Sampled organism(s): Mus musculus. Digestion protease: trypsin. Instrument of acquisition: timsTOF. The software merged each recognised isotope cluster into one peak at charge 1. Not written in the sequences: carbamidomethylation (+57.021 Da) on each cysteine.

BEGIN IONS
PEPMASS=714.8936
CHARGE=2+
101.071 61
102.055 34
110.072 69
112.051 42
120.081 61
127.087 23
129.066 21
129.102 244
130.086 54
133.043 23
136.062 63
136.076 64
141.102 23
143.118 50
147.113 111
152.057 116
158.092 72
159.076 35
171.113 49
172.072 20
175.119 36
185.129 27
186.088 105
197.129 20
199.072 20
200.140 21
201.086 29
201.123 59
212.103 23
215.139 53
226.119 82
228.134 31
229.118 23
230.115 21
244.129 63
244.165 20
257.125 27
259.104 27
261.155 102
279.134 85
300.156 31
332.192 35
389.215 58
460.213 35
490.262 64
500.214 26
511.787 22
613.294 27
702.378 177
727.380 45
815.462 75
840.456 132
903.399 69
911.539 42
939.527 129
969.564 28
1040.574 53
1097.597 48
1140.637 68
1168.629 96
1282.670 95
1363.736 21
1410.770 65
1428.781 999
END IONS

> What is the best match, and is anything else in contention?
(ac)-SSSRPVALVTGANK
Match confidence: near certain, 99%

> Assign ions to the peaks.
- y_1, 147.113
- y_2, 261.155
- y_3, 332.192
- y_4, 389.215
- y_5, 490.262
- y_10, 969.564
- b_4, 460.213
- b_7, 727.380
- b_8, 840.456
- b_9, 939.527
- b_10, 1040.574
- b_11, 1097.597
- b_12, 1168.629
- b_13, 1282.670
- y_1-H2O, 129.102
- y_1-NH3, 130.086
- y_2-NH3, 244.129
- b_2-H2O, 199.072
- b_10-H2O(2+), 511.787
- a_1, 102.055
- a_12, 1140.637
- prec, 1428.781
- internal-TGA-H2O, 212.103
- internal-TGA, 230.115

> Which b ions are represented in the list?
b4, b7, b8, b9, b10, b11, b12 and b13.